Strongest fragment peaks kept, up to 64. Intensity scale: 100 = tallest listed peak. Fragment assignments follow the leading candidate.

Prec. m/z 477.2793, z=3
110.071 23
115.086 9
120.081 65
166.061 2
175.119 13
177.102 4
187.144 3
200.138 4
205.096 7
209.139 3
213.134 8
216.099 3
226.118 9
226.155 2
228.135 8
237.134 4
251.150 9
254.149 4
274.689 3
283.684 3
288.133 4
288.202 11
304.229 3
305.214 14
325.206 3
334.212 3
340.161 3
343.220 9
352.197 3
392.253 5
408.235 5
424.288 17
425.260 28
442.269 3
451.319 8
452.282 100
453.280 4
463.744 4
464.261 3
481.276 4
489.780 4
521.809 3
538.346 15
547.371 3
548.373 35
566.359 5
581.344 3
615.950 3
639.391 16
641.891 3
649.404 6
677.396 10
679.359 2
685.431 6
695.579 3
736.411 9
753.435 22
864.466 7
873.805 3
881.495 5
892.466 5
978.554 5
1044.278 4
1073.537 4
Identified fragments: y1 (175.12), y2 (288.20), y3 (425.26), y3^2 (213.13), y4 (538.35), y5 (639.39), y6 (753.44), y7 (881.50), y8 (978.55), y8^2 (489.78), b1 (452.28), b3 (677.40), y3-NH3 (408.24), y6-NH3 (736.41), y7-NH3 (864.47), a1 (424.29), a3 (649.40), internal NT (216.10), internal PQ (226.12), internal IH (251.15), internal PQN (340.16), internal TIH (352.20), Imm-H (110.07), Imm-F (120.08), cleaved tag (305.21)
Shortlist:
#1 (+304.21)-FPQNTIHLR: high
Mods: a TMTpro tag on the N-terminus | Elemental formula: C59[13C]7H105N17[15N]2O16 | Precursor error: -0.1 ppm | Bonds covered: 8 of 8 | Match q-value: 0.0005 | Species: Homo sapiens | Observed mass: 1428.816 Da | Order not shown by the fragments: none

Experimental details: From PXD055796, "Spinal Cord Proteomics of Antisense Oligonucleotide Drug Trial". The specimen is from Homo sapiens. The sample: run type: fraction series; material: spinal cord tissue; extract: high-pH reversed-phase peptide fraction; fraction: 06. The peptides result from digestion with trypsin. Precursors were fragmented using HCD; instrument: Orbitrap Astral.